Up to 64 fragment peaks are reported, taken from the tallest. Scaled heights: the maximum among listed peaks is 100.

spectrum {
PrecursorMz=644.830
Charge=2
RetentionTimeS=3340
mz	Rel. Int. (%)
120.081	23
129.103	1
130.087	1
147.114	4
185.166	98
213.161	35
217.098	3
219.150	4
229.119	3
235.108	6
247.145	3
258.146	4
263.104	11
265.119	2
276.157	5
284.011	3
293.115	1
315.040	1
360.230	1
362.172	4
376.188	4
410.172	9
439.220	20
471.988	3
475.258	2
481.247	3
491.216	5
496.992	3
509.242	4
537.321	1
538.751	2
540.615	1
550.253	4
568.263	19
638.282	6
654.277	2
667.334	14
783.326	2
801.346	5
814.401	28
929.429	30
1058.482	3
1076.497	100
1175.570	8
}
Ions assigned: {"immonium F": 120.08, "y1-H2O": 129.10, "y1-NH3": 130.09, "y1": 147.11, "a2": 185.17, "b2": 213.16, "internal VF-CO": 219.15, "internal VE": 229.12, "internal FD-CO": 235.11, "internal VF": 247.15, "y2-H2O": 258.15, "internal FD": 263.10, "internal EY-CO": 265.12, "y2": 276.16, "internal EY": 293.12, "b3": 360.23, "internal VFD": 362.17, "internal FVE": 376.19, "internal FDF": 410.17, "y3": 439.22, "b4": 475.26, "internal DFVE": 491.22, "internal VFDF": 509.24, "y8++": 538.75, "y4-H2O": 550.25, "y4": 568.26, "y5": 667.33, "y6": 814.40, "y7": 929.43, "y8-H2O": 1058.48, "y8": 1076.50, "y9": 1175.57}
Potential peptides:
#1 LVFDFVEYEK (prob. 99%)
Formula: C63H89N11O18
Calculated monoisotopic mass: 1287.6387 Da
Explained intensity: 94%
Backbone bonds with an ion: 9 of 9
From protein: Protein DBF4 homolog A (DBF4, Q9UBU7)
Precursor neutral mass: 1287.645 Da

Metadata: Taxon: Homo sapiens. The sample was digested using trypsin. The technique used to fragment the peptides was HCD.